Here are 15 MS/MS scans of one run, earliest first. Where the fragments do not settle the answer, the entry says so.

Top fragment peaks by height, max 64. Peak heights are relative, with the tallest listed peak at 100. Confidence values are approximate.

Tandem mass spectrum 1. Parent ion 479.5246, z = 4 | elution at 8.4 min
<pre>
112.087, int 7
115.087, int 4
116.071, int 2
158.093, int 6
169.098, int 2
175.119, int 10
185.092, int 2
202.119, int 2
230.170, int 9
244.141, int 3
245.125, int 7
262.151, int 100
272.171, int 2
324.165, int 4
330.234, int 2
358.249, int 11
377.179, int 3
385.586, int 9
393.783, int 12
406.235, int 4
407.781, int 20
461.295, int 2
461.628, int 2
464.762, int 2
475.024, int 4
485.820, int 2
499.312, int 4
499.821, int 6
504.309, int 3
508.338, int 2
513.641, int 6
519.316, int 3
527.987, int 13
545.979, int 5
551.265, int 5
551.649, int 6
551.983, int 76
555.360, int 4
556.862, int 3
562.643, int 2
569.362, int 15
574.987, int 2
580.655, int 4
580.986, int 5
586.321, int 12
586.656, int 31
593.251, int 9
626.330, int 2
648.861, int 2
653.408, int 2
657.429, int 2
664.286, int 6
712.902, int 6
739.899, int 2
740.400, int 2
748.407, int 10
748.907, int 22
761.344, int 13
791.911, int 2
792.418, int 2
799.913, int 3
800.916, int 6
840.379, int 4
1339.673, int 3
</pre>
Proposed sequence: (tmt)-QK(tmt)VPSRPASEDSR (confidence 0.99)
Modifications: a TMT 6/10/11-plex tag on the N-terminus and a TMT 6/10/11-plex tag on K2
Peak assignments: 112.087 = imm(R-NH3); 158.093 = y1-NH3+; 169.098 = int PA; 175.119 = y1+; 185.092 = int PS; 230.170 = tag ion; 244.141 = y2-H2O+; 245.125 = y2-NH3+; 262.151 = y2+; 330.234 = a1+; 358.249 = b2++; 377.179 = y3+; 385.586 = b6+++; 407.781 = b3++; 475.024 = precursor-H2O++++; 499.821 = b5++; 513.641 = b10+++; 551.265 = y10++; 551.983 = b11+++; 569.362 = b6-NH3++; 580.986 = b12+++; 593.251 = y5+; 653.408 = b8-NH3++; 664.286 = y6+; 761.344 = y7+

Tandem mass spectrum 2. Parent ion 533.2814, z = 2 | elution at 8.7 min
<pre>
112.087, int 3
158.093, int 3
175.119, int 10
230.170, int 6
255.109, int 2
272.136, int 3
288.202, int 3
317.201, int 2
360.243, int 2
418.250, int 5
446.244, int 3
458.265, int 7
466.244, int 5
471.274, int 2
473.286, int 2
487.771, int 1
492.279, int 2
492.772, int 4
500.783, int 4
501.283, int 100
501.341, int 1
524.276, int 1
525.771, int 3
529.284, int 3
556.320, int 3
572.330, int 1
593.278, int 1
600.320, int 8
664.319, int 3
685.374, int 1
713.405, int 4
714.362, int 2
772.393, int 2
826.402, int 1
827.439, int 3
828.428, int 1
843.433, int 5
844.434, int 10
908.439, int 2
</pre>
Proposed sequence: (tmt)-SEM(ox)ALNR (confidence 0.90)
Modifications: a TMT 6/10/11-plex tag on the N-terminus and oxidation on M3
Peak assignments: 112.087 = imm(R-NH3); 158.093 = y1-NH3+; 175.119 = y1+; 230.170 = tag ion; 272.136 = y2-NH3+; 317.201 = b1+; 418.250 = a2+; 446.244 = b2+; 473.286 = y4+; 501.283 = precursor-CH4SO++; 524.276 = precursor-H2O++; 529.284 = b3-CH4SO+; 556.320 = y5-CH4SO+; 593.278 = b3+; 600.320 = b4-CH4SO+; 664.319 = b4+; 713.405 = b5-CH4SO+

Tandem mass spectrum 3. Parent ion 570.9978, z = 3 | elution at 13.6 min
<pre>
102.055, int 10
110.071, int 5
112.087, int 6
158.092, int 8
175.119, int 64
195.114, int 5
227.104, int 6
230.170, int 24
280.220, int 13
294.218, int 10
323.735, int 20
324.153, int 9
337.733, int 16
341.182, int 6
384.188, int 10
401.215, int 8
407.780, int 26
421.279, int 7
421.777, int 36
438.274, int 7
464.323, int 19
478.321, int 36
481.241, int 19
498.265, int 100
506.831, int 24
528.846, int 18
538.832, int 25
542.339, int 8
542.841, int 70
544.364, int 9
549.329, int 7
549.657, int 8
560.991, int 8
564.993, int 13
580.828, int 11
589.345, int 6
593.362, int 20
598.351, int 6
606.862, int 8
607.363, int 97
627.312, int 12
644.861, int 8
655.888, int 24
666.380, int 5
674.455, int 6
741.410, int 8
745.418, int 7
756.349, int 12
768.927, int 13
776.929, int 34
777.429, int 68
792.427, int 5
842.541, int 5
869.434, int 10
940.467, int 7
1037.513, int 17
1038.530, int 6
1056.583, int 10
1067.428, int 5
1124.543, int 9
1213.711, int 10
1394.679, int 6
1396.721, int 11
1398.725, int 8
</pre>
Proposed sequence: (tmt)-K(tmt)SPALEEPPER (confidence 0.99)
Modifications: a TMT 6/10/11-plex tag on the N-terminus and a TMT 6/10/11-plex tag on K1
Peak assignments: 102.055 = imm(E); 112.087 = imm(R-NH3); 158.092 = y1-NH3+; 175.119 = y1+; 195.114 = int PP; 227.104 = int EP; 230.170 = tag ion; 294.218 = b1++; 324.153 = int EPP; 337.733 = b2++; 384.188 = y3-NH3+; 401.215 = y3+; 421.777 = b4++; 478.321 = b5++; 481.241 = y4-NH3+; 498.265 = y4+; 542.841 = b6++; 564.993 = precursor-H2O+++; 598.351 = b7-H2O++; 607.363 = b7++; 627.312 = y5+; 655.888 = b8++; 674.455 = b2+; 756.349 = y6+; 768.927 = b10++; 842.541 = b4+; 869.434 = y7+; 940.467 = y8+; 1037.513 = y9+; 1124.543 = y10+; 1213.711 = b7+

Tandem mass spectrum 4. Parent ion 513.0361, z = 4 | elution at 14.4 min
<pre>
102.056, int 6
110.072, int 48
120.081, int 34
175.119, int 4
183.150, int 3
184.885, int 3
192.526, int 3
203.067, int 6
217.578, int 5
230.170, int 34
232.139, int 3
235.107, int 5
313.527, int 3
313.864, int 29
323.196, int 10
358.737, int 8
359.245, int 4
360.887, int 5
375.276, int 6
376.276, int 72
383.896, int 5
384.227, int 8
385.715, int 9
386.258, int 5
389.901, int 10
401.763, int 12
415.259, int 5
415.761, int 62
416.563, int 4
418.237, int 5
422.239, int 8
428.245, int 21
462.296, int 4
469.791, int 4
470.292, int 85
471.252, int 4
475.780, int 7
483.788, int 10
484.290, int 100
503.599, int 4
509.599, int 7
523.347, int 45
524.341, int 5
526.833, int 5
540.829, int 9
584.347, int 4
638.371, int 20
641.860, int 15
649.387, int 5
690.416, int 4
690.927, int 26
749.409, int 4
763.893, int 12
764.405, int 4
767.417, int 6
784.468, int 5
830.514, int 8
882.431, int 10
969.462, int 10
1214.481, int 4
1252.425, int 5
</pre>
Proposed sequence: (tmt)-K(tmt)ENHLSDEDFK(tmt) (confidence 0.99)
Modifications: a TMT 6/10/11-plex tag on the N-terminus, a TMT 6/10/11-plex tag on K1 and a TMT 6/10/11-plex tag on K11
Peak assignments: 102.056 = imm(E); 110.072 = imm(H); 120.081 = imm(F); 203.067 = int SD; 230.170 = tag ion; 323.196 = b4+++; 358.737 = b2++; 359.245 = y1-NH3+; 360.887 = b5+++; 376.276 = y1+; 389.901 = b6+++; 415.761 = b3++; 428.245 = b7+++; 471.252 = b8+++; 475.780 = b4-NH3++; 484.290 = b4++; 509.599 = b9+++; 523.347 = y2+; 540.829 = b5++; 584.347 = b6++; 638.371 = y3+; 641.860 = b7++; 749.409 = y4-H2O+; 763.893 = b9++; 767.417 = y4+; 830.514 = b3+; 882.431 = y5+; 969.462 = y6+

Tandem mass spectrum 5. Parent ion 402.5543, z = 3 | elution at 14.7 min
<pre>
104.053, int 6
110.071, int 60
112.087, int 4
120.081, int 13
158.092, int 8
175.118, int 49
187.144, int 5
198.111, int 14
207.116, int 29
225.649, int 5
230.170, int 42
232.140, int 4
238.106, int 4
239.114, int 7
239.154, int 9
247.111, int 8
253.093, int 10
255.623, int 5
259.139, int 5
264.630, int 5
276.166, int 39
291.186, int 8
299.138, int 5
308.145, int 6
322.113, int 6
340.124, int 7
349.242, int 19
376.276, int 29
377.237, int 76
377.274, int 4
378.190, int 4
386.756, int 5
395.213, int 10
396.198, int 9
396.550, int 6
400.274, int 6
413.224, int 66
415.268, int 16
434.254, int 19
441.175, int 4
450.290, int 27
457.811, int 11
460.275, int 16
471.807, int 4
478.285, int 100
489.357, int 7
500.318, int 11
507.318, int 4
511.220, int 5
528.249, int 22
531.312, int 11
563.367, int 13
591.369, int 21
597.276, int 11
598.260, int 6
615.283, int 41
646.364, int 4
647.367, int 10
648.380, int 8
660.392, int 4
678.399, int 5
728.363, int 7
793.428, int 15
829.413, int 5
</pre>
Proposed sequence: (tmt)-FTLSDHTR (confidence 0.99)
Modifications: a TMT 6/10/11-plex tag on the N-terminus
Peak assignments: 110.071 = imm(H); 112.087 = imm(R-NH3); 120.081 = imm(F); 158.092 = y1-NH3+; 175.118 = y1+; 198.111 = y3-H2O++; 207.116 = y3++; 230.170 = tag ion; 239.114 = int HT; 253.093 = int DH; 255.623 = y4-H2O++; 259.139 = y2-NH3+; 264.630 = y4++; 276.166 = y2+; 299.138 = y5-H2O++; 308.145 = y5++; 322.113 = int SDH-H2O; 340.124 = int SDH; 349.242 = a1+; 377.237 = b1+; 395.213 = y3-H2O+; 396.198 = y3-NH3+; 396.550 = precursor-H2O+++; 413.224 = y3+; 441.175 = int SDHT; 450.290 = a2+; 460.275 = b2-H2O+; 478.285 = b2+; 511.220 = y4-NH3+; 528.249 = y4+; 563.367 = a3+; 591.369 = b3+; 597.276 = y5-H2O+; 598.260 = y5-NH3+; 615.283 = y5+; 660.392 = b4-H2O+; 678.399 = b4+; 728.363 = y6+; 793.428 = b5+; 829.413 = y7+

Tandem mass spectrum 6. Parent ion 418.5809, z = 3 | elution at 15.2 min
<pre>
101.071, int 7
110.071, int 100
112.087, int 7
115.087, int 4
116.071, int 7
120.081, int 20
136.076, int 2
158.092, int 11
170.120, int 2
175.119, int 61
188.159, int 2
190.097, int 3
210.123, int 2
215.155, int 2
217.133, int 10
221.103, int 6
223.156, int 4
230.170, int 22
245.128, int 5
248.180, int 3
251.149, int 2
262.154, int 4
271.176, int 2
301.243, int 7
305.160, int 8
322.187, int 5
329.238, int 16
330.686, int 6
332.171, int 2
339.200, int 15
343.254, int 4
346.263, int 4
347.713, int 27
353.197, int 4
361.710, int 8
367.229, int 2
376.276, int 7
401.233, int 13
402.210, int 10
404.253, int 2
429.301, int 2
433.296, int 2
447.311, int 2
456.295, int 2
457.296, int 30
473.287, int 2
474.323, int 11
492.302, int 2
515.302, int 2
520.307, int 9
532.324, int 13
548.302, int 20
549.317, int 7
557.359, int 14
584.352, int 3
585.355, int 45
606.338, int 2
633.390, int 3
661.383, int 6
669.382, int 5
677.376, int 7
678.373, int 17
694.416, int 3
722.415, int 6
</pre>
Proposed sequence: (tmt)-VQQHIPFR (confidence 0.99)
Modifications: a TMT 6/10/11-plex tag on the N-terminus
Peak assignments: 101.071 = imm(Q); 110.071 = imm(H); 112.087 = imm(R-NH3); 120.081 = imm(F); 158.092 = y1-NH3+; 175.119 = y1+; 210.123 = y3++; 217.133 = int PF-CO; 223.156 = int HI-CO; 230.170 = tag ion; 245.128 = int PF; 251.149 = int HI; 301.243 = a1+; 305.160 = y2-NH3+; 322.187 = y2+; 329.238 = b1+; 353.197 = b4-NH3++; 361.710 = b4++; 402.210 = y3-NH3+; 429.301 = a2+; 457.296 = b2+; 515.302 = y4-NH3+; 532.324 = y4+; 557.359 = a3+; 585.355 = b3+; 669.382 = y5+; 694.416 = a4+; 722.415 = b4+

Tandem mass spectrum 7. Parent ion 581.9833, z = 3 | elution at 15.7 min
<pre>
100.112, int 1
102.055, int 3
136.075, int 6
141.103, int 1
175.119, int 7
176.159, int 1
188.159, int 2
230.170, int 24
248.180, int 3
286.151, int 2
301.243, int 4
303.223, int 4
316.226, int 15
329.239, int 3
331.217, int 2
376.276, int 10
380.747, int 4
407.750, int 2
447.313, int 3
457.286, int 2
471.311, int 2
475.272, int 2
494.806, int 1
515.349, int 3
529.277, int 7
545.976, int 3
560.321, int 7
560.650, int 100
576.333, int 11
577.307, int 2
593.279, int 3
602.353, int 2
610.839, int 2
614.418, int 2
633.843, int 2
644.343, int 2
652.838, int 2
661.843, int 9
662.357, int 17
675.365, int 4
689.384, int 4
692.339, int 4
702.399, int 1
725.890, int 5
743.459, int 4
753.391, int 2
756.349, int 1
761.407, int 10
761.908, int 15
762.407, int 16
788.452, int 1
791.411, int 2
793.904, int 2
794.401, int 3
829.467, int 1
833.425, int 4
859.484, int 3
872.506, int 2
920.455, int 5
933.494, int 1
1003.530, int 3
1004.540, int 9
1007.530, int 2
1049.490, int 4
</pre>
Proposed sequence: (tmt)-TM(ox)DYVEEVRK(tmt) (confidence 0.99)
Modifications: a TMT 6/10/11-plex tag on the N-terminus, oxidation on M2 and a TMT 6/10/11-plex tag on K10
Peak assignments: 102.055 = imm(E); 136.075 = imm(Y); 230.170 = tag ion; 303.223 = a1+; 316.226 = y3++; 331.217 = b1+; 376.276 = y1+; 380.747 = y4++; 494.806 = y6++; 515.349 = y2-NH3+; 529.277 = b3-CH4SO+; 560.650 = precursor-CH4SO+++; 576.333 = y7++; 593.279 = b3+; 614.418 = y3-NH3+; 633.843 = y8++; 692.339 = b4-CH4SO+; 743.459 = y4-NH3+; 756.349 = b4+; 791.411 = b5-CH4SO+; 872.506 = y5-NH3+; 920.455 = b6-CH4SO+; 1049.490 = b7-CH4SO+

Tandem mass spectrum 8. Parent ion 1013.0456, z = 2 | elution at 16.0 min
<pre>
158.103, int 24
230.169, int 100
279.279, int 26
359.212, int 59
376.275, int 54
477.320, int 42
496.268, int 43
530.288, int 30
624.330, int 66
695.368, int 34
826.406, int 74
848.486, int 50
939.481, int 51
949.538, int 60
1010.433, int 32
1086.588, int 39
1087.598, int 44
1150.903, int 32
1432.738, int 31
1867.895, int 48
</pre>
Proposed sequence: (tmt)-EHQAMLHTLEETK(tmt) (confidence 0.99)
Modifications: a TMT 6/10/11-plex tag on the N-terminus and a TMT 6/10/11-plex tag on K13
Peak assignments: 230.169 = tag ion; 359.212 = b1+; 376.275 = y1+; 477.320 = y2+; 496.268 = b2+; 624.330 = b3+; 695.368 = b4+; 826.406 = b5+; 848.486 = y5+; 939.481 = b6+; 949.538 = y6+; 1086.588 = y7+; 1087.598 = y7+ isotope

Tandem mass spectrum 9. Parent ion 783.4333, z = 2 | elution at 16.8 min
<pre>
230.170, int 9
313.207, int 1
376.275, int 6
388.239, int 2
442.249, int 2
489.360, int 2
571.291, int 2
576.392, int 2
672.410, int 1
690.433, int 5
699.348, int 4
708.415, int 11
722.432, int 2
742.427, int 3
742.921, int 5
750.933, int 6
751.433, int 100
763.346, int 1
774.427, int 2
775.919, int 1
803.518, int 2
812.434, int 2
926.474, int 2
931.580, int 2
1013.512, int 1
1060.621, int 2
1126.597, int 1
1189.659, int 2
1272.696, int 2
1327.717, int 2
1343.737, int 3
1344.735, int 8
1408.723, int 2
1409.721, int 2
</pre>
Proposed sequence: (tmt)-M(ox)EEQINSLK(tmt) (confidence 0.90)
Modifications: a TMT 6/10/11-plex tag on the N-terminus, oxidation on M1 and a TMT 6/10/11-plex tag on K9
Peak assignments: 230.170 = tag ion; 376.275 = y1+; 442.249 = b2-CH4SO+; 489.360 = y2+; 571.291 = b3-CH4SO+; 576.392 = y3+; 690.433 = y4+; 699.348 = b4-CH4SO+; 751.433 = precursor-CH4SO++; 763.346 = b4+; 774.427 = precursor-H2O++; 803.518 = y5+; 812.434 = b5-CH4SO+; 926.474 = b6-CH4SO+; 931.580 = y6+; 1013.512 = b7-CH4SO+; 1060.621 = y7+; 1126.597 = b8-CH4SO+; 1189.659 = y8+

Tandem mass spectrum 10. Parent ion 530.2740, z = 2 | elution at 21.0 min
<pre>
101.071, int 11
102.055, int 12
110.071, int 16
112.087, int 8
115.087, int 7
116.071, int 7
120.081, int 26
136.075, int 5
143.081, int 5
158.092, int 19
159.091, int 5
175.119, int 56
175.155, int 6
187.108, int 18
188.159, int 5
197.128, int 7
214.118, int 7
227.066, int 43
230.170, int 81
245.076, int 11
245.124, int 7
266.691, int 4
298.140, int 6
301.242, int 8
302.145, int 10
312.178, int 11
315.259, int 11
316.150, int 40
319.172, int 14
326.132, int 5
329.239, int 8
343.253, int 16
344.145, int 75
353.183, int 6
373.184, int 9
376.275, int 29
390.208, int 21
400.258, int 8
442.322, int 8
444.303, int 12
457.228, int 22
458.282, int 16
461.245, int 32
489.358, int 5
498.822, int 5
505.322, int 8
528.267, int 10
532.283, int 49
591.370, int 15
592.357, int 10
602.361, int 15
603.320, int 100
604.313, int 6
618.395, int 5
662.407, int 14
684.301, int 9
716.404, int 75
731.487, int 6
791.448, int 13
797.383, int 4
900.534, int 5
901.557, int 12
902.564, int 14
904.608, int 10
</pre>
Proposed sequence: (ac)-SDVLAAAAGSR (confidence 0.99)
Modifications: acetylation on the N-terminus
Peak assignments: 102.055 = a1+; 112.087 = imm(R-NH3); 115.087 = int AA-CO; 143.081 = int AA; 158.092 = y1-NH3+; 175.119 = y1+; 214.118 = int AAA; 227.066 = b2-H2O+; 245.076 = b2+; 245.124 = y2-NH3+; 302.145 = y3-NH3+; 316.150 = a3+; 319.172 = y3+; 326.132 = b3-H2O+; 344.145 = b3+; 373.184 = y4-NH3+; 390.208 = y4+; 457.228 = b4+; 461.245 = y5+; 528.267 = b5+; 532.283 = y6+; 603.320 = y7+; 716.404 = y8+

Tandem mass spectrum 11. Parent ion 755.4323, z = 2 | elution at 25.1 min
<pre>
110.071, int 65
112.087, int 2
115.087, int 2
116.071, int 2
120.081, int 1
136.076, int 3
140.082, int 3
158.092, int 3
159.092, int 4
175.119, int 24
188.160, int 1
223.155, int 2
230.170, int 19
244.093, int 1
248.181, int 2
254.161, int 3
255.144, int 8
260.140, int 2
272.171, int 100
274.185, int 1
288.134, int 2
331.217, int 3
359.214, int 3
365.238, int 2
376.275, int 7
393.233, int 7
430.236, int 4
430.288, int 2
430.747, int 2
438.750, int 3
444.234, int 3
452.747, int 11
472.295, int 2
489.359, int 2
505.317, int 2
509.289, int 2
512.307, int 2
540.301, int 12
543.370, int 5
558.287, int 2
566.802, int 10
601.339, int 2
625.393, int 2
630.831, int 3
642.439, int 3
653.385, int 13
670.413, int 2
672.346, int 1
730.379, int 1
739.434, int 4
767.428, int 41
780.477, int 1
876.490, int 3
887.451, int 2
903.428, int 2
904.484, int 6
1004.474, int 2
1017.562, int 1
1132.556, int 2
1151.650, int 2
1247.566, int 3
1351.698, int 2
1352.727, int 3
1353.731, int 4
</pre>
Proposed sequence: (tmt)-ELEESGFLK(tmt) (confidence 0.90)
Modifications: a TMT 6/10/11-plex tag on the N-terminus and a TMT 6/10/11-plex tag on K9
Peak assignments: 120.081 = imm(F); 230.170 = tag ion; 331.217 = a1+; 359.214 = b1+; 376.275 = y1+; 472.295 = b2+; 489.359 = y2+; 601.339 = b3+; 730.379 = b4+; 780.477 = y5+; 1151.650 = y8+
Likely also present: (tmt)-YFLNHIDQTTTWQDPR, 3+, precursor 755.38. Ions: 175.119 = y1+; 272.171 = y2+; 540.301 = b2+; 653.385 = b3+; 767.428 = b4+; 903.428 = y7+; 904.484 = b5+; 1004.474 = y8+; 1247.566 = y10+

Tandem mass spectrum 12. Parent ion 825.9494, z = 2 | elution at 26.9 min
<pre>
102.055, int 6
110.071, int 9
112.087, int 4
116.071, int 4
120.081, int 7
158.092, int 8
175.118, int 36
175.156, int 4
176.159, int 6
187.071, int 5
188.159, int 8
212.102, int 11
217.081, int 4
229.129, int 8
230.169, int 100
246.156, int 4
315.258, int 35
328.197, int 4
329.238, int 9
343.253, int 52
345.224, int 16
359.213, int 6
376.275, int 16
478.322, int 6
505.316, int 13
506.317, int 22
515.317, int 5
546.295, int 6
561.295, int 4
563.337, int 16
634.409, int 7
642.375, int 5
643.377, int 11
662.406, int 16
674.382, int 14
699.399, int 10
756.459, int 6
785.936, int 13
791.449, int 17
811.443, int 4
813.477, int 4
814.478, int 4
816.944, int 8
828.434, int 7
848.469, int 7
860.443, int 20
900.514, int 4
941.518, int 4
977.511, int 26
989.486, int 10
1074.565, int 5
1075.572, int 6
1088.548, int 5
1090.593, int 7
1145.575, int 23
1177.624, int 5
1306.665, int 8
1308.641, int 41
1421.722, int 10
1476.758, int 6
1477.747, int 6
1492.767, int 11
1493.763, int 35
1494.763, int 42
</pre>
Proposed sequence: (tmt)-LYGVEGELSEVAR (confidence 0.99)
Modifications: a TMT 6/10/11-plex tag on the N-terminus
Peak assignments: 102.055 = imm(E); 112.087 = imm(R-NH3); 158.092 = y1-NH3+; 175.118 = y1+; 187.071 = int EG; 217.081 = int SE; 229.129 = y2-NH3+; 230.169 = tag ion; 246.156 = y2+; 315.258 = a1+; 328.197 = y3-NH3+; 343.253 = b1+; 345.224 = y3+; 478.322 = a2+; 506.317 = b2+; 561.295 = y5+; 563.337 = b3+; 634.409 = a4+; 662.406 = b4+; 674.382 = y6+; 791.449 = b5+; 816.944 = precursor-H2O++; 848.469 = b6+; 860.443 = y8+; 977.511 = b7+; 989.486 = y9+; 1088.548 = y10+; 1090.593 = b8+; 1145.575 = y11+; 1177.624 = b9+; 1306.665 = b10+; 1308.641 = y12+
Likely also present: (tmt)-VWQLGSSSPNFTLEGHEK(tmt), 3+, precursor 825.44. Ions: 376.275 = y1+; 505.316 = y2+; 515.317 = b2+; 642.375 = y3+; 643.377 = b3+; 699.399 = y4+; 756.459 = b4+; 813.477 = b5+; 828.434 = y5+; 900.514 = b6+; 941.518 = y6+

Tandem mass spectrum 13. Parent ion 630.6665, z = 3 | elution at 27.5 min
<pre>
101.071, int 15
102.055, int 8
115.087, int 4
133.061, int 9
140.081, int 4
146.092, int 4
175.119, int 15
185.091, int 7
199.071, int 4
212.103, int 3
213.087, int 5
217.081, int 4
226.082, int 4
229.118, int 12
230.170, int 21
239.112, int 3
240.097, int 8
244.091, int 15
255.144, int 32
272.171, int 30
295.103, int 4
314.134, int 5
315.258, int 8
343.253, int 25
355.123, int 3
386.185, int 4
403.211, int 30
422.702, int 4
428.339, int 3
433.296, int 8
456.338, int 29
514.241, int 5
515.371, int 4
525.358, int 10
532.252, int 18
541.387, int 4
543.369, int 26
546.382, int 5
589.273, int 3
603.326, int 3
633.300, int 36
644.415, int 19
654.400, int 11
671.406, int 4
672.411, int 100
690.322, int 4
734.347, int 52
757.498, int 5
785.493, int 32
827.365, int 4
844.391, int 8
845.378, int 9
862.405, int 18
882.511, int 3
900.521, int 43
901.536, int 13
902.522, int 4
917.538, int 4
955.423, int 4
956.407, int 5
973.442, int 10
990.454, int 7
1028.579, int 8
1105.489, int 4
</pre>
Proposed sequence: (tmt)-LLSELDQQTTEMPR (confidence 0.99)
Modifications: a TMT 6/10/11-plex tag on the N-terminus
Peak assignments: 101.071 = imm(Q); 102.055 = imm(E); 175.119 = y1+; 199.071 = int SE-H2O; 217.081 = int SE; 229.118 = int LD; 230.170 = tag ion; 244.091 = int DQ; 255.144 = y2-NH3+; 272.171 = y2+; 315.258 = a1+; 343.253 = b1+; 386.185 = y3-NH3+; 403.211 = y3+; 422.702 = y7-H2O++; 428.339 = a2+; 456.338 = b2+; 514.241 = y4-H2O+; 515.371 = a3+; 525.358 = b3-H2O+; 532.252 = y4+; 543.369 = b3+; 633.300 = y5+; 644.415 = a4+; 654.400 = b4-H2O+; 672.411 = b4+; 734.347 = y6+; 757.498 = a5+; 785.493 = b5+; 844.391 = y7-H2O+; 845.378 = y7-NH3+; 862.405 = y7+; 882.511 = b6-H2O+; 900.521 = b6+; 973.442 = y8-NH3+; 990.454 = y8+; 1028.579 = b7+; 1105.489 = y9+

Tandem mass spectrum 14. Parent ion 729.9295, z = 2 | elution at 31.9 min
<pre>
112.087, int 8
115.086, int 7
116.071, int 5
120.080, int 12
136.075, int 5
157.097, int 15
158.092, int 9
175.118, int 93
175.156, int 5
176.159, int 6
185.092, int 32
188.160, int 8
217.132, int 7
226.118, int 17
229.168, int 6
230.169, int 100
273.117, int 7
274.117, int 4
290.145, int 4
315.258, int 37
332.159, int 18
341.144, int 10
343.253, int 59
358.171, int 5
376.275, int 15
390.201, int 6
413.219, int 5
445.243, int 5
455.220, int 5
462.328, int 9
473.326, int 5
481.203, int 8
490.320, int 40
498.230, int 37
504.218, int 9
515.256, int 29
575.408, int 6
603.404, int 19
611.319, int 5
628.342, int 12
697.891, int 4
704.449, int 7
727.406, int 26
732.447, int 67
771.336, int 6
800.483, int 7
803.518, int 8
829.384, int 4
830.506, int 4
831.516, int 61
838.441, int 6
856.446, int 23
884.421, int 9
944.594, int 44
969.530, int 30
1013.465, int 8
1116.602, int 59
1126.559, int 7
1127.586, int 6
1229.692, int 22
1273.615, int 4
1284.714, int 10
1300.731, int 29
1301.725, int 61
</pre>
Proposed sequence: (tmt)-LFLEVLPQDR (confidence 0.99)
Modifications: a TMT 6/10/11-plex tag on the N-terminus
Peak assignments: 112.087 = imm(R-NH3); 120.080 = imm(F); 158.092 = y1-NH3+; 175.118 = y1+; 226.118 = int PQ; 230.169 = tag ion; 273.117 = y2-NH3+; 290.145 = y2+; 315.258 = a1+; 341.144 = int PQD; 343.253 = b1+; 390.201 = int FLE; 462.328 = a2+; 490.320 = b2+; 498.230 = y4-NH3+; 515.256 = y4+; 575.408 = a3+; 603.404 = b3+; 628.342 = y5+; 704.449 = a4+; 727.406 = y6+; 732.447 = b4+; 803.518 = a5+; 831.516 = b5+; 838.441 = y7-H2O+; 856.446 = y7+; 944.594 = b6+; 969.530 = y8+; 1116.602 = y9+

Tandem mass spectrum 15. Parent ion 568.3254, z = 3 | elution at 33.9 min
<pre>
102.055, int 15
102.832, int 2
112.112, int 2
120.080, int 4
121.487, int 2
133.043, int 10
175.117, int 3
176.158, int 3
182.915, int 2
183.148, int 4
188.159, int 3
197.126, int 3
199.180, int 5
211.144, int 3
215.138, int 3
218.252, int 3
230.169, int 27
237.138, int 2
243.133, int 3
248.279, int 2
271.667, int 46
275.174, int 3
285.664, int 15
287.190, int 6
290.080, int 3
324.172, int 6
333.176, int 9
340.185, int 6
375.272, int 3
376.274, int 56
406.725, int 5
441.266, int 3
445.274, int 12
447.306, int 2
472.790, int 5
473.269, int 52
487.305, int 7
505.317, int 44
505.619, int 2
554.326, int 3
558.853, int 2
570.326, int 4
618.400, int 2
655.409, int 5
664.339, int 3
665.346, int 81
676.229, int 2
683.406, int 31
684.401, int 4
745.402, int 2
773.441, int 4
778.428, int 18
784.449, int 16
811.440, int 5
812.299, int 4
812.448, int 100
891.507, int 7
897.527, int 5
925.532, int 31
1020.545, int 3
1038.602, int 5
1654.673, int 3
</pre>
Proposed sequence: (tmt)-GWPLELIC(cam)EK(tmt) (confidence 0.50); (tmt)-GWPLELLC(cam)EK(tmt) (confidence 0.50)
Peak assignments for the leading candidate: 102.055 = imm(E); 133.043 = imm(C(cam)); 183.148 = int PL-CO; 211.144 = int PL; 215.138 = int LE-CO; 230.169 = tag ion; 243.133 = int LE; 287.190 = b1+; 290.080 = int C(cam)E; 324.172 = y3-H2O++; 333.176 = y3++; 340.185 = int PLE; 376.274 = y1+; 445.274 = a2+; 473.269 = b2+; 487.305 = y2-H2O+; 505.317 = y2+; 570.326 = b3+; 655.409 = a4+; 665.346 = y3+; 683.406 = b4+; 778.428 = y4+; 784.449 = a5+; 812.448 = b5+; 891.507 = y5+; 925.532 = b6+

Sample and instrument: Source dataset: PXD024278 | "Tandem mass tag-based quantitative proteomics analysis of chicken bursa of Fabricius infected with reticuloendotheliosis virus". Sample source (organism): Gallus gallus. Experimental condition: strain: specific-pathogen-free chicken; material: bursa of Fabricius; fraction: 5. Digestion was done with trypsin. How were the spectra acquired? On Q Exactive Plus, using HCD.